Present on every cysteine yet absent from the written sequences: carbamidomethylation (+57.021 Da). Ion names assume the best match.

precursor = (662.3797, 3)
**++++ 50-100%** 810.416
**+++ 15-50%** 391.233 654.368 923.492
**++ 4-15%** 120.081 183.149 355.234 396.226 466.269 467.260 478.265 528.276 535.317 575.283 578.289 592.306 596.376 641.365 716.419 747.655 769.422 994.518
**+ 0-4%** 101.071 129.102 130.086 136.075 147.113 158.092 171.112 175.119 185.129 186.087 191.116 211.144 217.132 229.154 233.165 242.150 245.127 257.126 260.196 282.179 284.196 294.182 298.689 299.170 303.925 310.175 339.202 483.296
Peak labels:
m/z 147.113: y1 +K
m/z 294.182: y2 +F
m/z 391.233: y3 +P
m/z 478.265: y4 +S
m/z 592.306: y5 +N
m/z 810.416: y7 +FA
m/z 923.492: y8 +L
m/z 994.518: y9 +A
m/z 171.112: b2 +IG
m/z 284.196: b3 +L
m/z 355.234: b4 +A
m/z 596.376: b6 +LQ
m/z 129.102: y1-H2O
m/z 130.086: y1-NH3
m/z 575.283: y5-NH3
m/z 158.092: int. AN-CO
m/z 183.149: int. PI-CO
m/z 185.129: int. LA
m/z 186.087: int. AN
m/z 211.144: int. PI
m/z 217.132: int. PF-CO
m/z 242.150: int. LQ
m/z 245.127: int. PF
m/z 257.126: int. ANA
m/z 282.179: int. PIA
m/z 299.170: int. IAN
m/z 339.202: int. LQP
m/z 396.226: int. PIAN
m/z 467.260: int. PIANA
m/z 101.071: imm Q
m/z 120.081: imm F
Possible sequences:
* IGLALQPIANALFANSPFK	0.98
Mods: none | Theoretical neutral mass: 1984.1146 Da | Error: +1.4 ppm | Intensity explained: 72% | Bond coverage: 12 of 18 | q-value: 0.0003 | Observed mass: 1984.117 Da

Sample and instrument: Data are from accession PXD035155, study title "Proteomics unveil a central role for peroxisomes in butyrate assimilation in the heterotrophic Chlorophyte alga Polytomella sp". The sample material stems from Polytomella sp. SAG 198.80. Experimental condition: strain: SAG 198.80; material: cells; medium: HBP medium with butyrate (1 gC/L); time: exponential growth phase. The proteins had been digested by trypsin. Tandem mass spectra were obtained on Q Exactive HF.